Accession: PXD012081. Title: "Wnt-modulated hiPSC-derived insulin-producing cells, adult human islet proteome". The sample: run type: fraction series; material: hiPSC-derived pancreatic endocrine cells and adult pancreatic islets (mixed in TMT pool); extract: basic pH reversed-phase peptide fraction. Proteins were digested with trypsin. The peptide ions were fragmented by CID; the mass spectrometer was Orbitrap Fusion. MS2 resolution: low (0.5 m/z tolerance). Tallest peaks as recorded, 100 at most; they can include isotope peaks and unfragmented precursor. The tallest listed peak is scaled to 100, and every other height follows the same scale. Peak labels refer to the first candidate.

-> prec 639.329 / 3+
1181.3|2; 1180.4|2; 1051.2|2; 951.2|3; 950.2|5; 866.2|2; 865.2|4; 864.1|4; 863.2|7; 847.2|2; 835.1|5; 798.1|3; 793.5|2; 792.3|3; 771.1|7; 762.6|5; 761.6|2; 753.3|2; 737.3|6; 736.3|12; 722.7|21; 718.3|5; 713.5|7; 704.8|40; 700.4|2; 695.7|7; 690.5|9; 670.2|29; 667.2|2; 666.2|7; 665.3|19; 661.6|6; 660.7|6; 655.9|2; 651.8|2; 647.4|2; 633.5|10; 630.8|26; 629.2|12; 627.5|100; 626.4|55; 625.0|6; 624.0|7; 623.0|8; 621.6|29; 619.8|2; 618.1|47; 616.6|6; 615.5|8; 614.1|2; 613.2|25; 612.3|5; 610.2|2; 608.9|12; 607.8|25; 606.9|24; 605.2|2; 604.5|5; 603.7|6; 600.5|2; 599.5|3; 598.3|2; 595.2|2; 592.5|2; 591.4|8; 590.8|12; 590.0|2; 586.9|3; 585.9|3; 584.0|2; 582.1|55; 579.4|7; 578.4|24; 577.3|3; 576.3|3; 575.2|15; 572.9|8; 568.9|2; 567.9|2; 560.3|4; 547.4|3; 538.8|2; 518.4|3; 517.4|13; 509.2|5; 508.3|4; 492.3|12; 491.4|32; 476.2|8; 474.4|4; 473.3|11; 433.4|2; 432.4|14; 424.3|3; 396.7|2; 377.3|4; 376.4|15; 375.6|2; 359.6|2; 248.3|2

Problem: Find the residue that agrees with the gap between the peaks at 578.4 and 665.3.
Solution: Peak-to-peak difference 86.9; matches serine (S), residue mass 87.0.

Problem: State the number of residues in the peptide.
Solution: Its length is 14 residues.

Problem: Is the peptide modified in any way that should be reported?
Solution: Yes. Modification list: a TMT 6/10/11-plex tag on the N-terminus, oxidation on M3 and a TMT 6/10/11-plex tag on K14.

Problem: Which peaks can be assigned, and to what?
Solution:
  376.4 y1 +K(tmt)
  491.4 y2 +D
  578.4 y3 +S
  665.3 y4 +S
  736.3 y5 +A
  792.3 b5
  432.4 b6(2+) +A
  590.8 b9(2+) +STE
  626.4 b10(2+) +A
  473.3 y2-H2O
  517.4 b8-H2O(2+)
  582.1 b9-H2O(2+)
  704.8 b12-H2O(2+)
  670.2 b11(2+) or y11(2+)
  633.5 prec-H2O(3+)
  377.3 y1 13C
  492.3 y2 13C
  579.4 y3 13C
  666.2 y4 13C
  737.3 y5 13C

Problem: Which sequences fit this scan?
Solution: (tmt)-VTM(ox)SQASTEASSDK(tmt) - 0.99

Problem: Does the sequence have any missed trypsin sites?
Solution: There are none.